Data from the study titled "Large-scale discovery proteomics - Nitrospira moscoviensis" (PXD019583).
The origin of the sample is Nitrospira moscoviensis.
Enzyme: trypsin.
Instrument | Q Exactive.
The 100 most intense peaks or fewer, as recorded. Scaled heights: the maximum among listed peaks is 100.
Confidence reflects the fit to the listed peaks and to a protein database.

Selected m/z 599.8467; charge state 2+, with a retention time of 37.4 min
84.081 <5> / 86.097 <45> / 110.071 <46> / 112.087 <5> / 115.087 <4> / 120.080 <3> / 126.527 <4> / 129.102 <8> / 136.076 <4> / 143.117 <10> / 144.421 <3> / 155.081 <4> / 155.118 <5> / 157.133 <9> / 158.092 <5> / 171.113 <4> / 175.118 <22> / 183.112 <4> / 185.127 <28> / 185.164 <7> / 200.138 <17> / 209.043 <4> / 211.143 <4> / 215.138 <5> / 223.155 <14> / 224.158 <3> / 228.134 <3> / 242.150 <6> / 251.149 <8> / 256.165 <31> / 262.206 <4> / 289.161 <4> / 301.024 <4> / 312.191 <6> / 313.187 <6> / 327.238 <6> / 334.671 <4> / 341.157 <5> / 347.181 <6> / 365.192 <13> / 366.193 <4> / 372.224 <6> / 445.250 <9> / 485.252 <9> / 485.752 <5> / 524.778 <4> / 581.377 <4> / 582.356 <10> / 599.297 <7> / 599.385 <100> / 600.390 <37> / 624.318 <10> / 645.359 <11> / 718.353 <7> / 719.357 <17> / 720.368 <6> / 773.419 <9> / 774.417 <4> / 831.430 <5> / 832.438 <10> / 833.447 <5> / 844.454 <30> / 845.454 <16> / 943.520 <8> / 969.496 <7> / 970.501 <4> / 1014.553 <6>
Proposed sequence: IAAVAQSIGVNR - 0.99
Chemical formula: C51H91N17O16; Monoisotopic mass: 1197.6830 Da; Cleavages seen: 8 of 11; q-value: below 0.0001; Source protein: Triosephosphate isomerase (tpiA, A0A0K2G987); Protein positions: 247-258; Taxon: Nitrospira moscoviensis; Neutral mass: 1197.679 Da
Peak identities: 86.097 immonium L/I, 112.087 immonium R-NH3, 143.117 AV-CO internal, 157.133 a_2, 158.092 y_1-NH3, 171.113 AV internal, 175.118 y_1, 185.127 b_2, 242.150 AAV internal, 256.165 b_3, 289.161 y_2, 313.187 AAVA internal, 445.250 y_4, 624.318 b_7-NH3, 645.359 y_6, 773.419 y_7, 774.417 y_7 M+1, 844.454 y_8, 845.454 y_8 M+1, 943.520 y_9, 1014.553 y_10